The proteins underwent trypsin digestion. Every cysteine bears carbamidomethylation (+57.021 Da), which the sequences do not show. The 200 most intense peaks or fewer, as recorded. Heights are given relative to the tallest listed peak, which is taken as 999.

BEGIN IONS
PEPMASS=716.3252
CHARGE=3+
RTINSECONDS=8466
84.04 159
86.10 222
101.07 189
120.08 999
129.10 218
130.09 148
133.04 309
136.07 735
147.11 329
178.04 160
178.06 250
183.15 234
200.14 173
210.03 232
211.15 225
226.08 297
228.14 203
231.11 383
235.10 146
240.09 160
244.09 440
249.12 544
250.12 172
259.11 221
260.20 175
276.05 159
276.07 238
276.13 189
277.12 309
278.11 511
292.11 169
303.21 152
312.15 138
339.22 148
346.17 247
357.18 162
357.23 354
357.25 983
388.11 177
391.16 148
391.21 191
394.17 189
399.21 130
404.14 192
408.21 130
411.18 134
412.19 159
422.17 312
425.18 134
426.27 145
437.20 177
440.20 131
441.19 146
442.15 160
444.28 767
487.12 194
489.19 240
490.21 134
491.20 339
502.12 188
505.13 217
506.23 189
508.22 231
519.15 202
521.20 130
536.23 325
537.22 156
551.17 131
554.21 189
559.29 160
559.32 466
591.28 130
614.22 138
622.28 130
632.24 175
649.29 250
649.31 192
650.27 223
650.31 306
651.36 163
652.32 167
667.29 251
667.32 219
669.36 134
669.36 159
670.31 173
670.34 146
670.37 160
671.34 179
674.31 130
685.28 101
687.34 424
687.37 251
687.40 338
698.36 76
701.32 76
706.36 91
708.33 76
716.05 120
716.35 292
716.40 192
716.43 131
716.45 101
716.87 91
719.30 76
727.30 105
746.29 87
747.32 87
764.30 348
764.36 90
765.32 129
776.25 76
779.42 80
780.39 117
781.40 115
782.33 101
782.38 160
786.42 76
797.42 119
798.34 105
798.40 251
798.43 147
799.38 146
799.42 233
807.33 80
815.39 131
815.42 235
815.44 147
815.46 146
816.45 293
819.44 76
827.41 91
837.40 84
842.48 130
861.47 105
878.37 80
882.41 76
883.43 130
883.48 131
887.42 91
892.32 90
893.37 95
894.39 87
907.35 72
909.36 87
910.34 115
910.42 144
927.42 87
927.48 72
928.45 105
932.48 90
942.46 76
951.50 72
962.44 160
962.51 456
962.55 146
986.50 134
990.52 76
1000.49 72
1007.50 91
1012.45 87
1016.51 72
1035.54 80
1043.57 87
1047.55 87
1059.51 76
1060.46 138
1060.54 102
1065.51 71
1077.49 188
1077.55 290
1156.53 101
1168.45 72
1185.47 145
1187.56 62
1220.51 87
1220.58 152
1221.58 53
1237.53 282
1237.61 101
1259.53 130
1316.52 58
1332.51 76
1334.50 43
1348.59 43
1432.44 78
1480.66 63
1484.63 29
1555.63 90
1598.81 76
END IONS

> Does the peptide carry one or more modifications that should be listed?
No reportable modification.

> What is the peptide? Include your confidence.
1. EFYNLDQCDFQQDSPLK - 0.99

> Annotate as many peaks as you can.
imm(E-H2O) (84.04) | imm(L/I) (86.10) | imm(Q) (101.07) | imm(F) (120.08) | y1-H2O (129.10) | y1-NH3 (130.09) | imm(C(cam)) (133.04) | y1 (147.11) | a2 (249.12) | a2 isotope (250.12) | b2-H2O (259.11) | y2 (260.20) | b2 (277.12) | int LDQ (357.18) | y3 (357.25) | int DFQ (391.16) | y7-H2O++ (399.21) | y7++ (408.21) | a3 (412.19) | b3-H2O (422.17) | int FYN (425.18) | y4-H2O (426.27) | b3 (440.20) | y4 (444.28) | int YNLD (506.23) | int DQCD (519.15) | b4-H2O (536.23) | b4-NH3 (537.22) | b4 (554.21) | y5 (559.32) | b5-H2O (649.29) | b5-NH3 (650.27) | b5 (667.32) | y6-H2O (669.36) | y6-NH3 (670.34) | y11-H2O++ (674.31) | y6 (687.37) | b6-H2O (764.30) | b6-NH3 (765.32) | b6 (782.33) | y7-H2O (797.42) | y7-NH3 (798.40) | y7 (815.42) | a7 (882.41) | b7-NH3 (893.37) | b7 (910.42) | y15-NH3++ (927.42) | y8 (962.51) | y16-H2O++ (1000.49) | y9-H2O (1059.51) | y9-NH3 (1060.46) | y9 (1077.49) | b9-NH3 (1168.45) | b9 (1185.47) | y10-NH3 (1220.51) | y10 (1237.53) | b10 (1332.51) | y11-NH3 (1348.59) | y12 (1480.66)

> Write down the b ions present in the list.
b2, b3, b4, b5, b6, b7, b9 and b10.

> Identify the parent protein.
Cystatin domain-containing protein (XELAEV_18028888mg, A0A974HH97), residues 98 to 114; the same sequence is also encoded elsewhere (other genes: 3).